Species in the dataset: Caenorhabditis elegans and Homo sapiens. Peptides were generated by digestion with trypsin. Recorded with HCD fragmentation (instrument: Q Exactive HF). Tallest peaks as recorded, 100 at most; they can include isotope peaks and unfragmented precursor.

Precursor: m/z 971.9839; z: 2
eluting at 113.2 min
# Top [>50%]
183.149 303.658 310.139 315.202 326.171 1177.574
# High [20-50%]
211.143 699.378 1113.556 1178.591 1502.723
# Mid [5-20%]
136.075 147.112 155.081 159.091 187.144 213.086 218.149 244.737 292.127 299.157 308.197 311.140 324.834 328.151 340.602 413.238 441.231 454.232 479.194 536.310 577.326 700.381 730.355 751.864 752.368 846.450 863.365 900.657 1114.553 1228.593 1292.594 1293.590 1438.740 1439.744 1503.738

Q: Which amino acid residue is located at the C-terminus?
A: K, that is, lysine.

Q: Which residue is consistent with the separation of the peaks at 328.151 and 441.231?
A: That is a gap of 113.080, so it matches leucine or isoleucine (L/I) (residue mass 113.084).

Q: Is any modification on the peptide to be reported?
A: Yes, the peptide is modified: oxidation on M10.

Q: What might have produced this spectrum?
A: ETPLPIDPSM[Oxidation]FPTWPAK
Chance of being right: 0.99

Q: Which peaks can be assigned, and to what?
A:
326.17 int(PID)
1177.57 y(10)
315.20 y(3)
310.14 b(3)-18
699.38 y(6)
1502.72 y(13)
213.09 b(2)-18
1292.59 y(11)
752.37 y(13)^2 iso1
1439.74 y(13)-64 iso1
1503.74 y(13) iso1
1438.74 y(13)-64
1293.59 y(11) iso1
751.86 y(13)^2
536.31 int(PLPID)
147.11 y(1)
328.15 b(3)
1228.59 y(11)-64
413.24 a(4)
846.45 y(7)
308.20 int(PLP)
159.09 W immonium
311.14 b(3)-18 iso1
441.23 b(4)
700.38 y(6) iso1
218.15 y(2)
479.19 int(PSM[Oxidation]F)

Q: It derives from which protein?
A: Cyclin-dependent kinase 11A (CDK11A, Q9UQ88, Homo sapiens), residues 713 to 729; number of other genes with the same peptide: 1.

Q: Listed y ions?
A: y1, y2, y3, y6, y7, y10, y11 and y13.

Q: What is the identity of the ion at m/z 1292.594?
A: At m/z 1292.594 the ion is y(11), which denotes the last 11 residues (DPSMFPTWPAK), charge 1+.